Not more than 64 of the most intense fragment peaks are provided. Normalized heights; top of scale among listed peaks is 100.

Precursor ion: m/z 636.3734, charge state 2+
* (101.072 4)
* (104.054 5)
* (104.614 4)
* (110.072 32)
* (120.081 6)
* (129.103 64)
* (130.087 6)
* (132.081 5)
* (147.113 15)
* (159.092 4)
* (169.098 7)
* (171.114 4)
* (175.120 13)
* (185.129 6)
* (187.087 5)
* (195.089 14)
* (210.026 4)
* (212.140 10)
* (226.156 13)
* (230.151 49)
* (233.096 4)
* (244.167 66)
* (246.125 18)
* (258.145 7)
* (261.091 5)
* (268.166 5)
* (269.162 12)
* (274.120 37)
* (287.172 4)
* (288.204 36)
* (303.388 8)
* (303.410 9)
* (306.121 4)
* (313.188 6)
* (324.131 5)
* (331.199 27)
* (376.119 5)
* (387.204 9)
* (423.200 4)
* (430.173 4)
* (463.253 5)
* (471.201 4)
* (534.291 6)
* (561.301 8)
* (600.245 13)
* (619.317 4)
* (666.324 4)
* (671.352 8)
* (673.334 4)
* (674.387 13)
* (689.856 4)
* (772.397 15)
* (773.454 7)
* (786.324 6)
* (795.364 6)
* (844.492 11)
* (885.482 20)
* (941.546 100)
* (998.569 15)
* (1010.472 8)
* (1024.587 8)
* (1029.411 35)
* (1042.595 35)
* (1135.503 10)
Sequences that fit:
1. TKTPAVLSADLR (confident)
Mods: none
Precursor error: +6.1 ppm
Explained intensity: 37%
Cleavages seen: 8 of 11
Peak annotations:
* (101.072 4) <n/a>
* (104.054 5) <n/a>
* (104.614 4) <n/a>
* (110.072 32) <n/a>
* (120.081 6) <n/a>
* (129.103 64) <n/a>
* (130.087 6) <n/a>
* (132.081 5) <n/a>
* (147.113 15) <n/a>
* (159.092 4) <n/a>
* (169.098 7) <n/a>
* (171.114 4) <n/a>
* (175.120 13) <y1>
* (185.129 6) <n/a>
* (187.087 5) <n/a>
* (195.089 14) <n/a>
* (210.026 4) <n/a>
* (212.140 10) <b2-H2O>
* (226.156 13) <n/a>
* (230.151 49) <b2>
* (233.096 4) <n/a>
* (244.167 66) <n/a>
* (246.125 18) <n/a>
* (258.145 7) <n/a>
* (261.091 5) <n/a>
* (268.166 5) <internal PAV>
* (269.162 12) <n/a>
* (274.120 37) <n/a>
* (287.172 4) <n/a>
* (288.204 36) <y2>
* (303.388 8) <n/a>
* (303.410 9) <n/a>
* (306.121 4) <n/a>
* (313.188 6) <b3-H2O>
* (324.131 5) <n/a>
* (331.199 27) <b3>
* (376.119 5) <n/a>
* (387.204 9) <n/a>
* (423.200 4) <n/a>
* (430.173 4) <n/a>
* (463.253 5) <n/a>
* (471.201 4) <n/a>
* (534.291 6) <n/a>
* (561.301 8) <y5>
* (600.245 13) <n/a>
* (619.317 4) <n/a>
* (666.324 4) <n/a>
* (671.352 8) <n/a>
* (673.334 4) <n/a>
* (674.387 13) <y6>
* (689.856 4) <n/a>
* (772.397 15) <n/a>
* (773.454 7) <y7>
* (786.324 6) <n/a>
* (795.364 6) <n/a>
* (844.492 11) <y8>
* (885.482 20) <n/a>
* (941.546 100) <y9>
* (998.569 15) <n/a>
* (1010.472 8) <n/a>
* (1024.587 8) <y10-H2O>
* (1029.411 35) <n/a>
* (1042.595 35) <y10>
* (1135.503 10) <n/a>
Apparently also in the isolation window: HGEFEWQDPK/2 at m/z 636.79, with y1 147.113, b2 195.089, y2 244.167, b3 324.131, b4 471.201, b5 600.245, y5 673.334, b6 786.324, b8 1029.411

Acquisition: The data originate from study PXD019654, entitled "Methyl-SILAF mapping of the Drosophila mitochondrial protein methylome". The biological source of the sample is Drosophila melanogaster. Protease: trypsin. Dissociation method: HCD.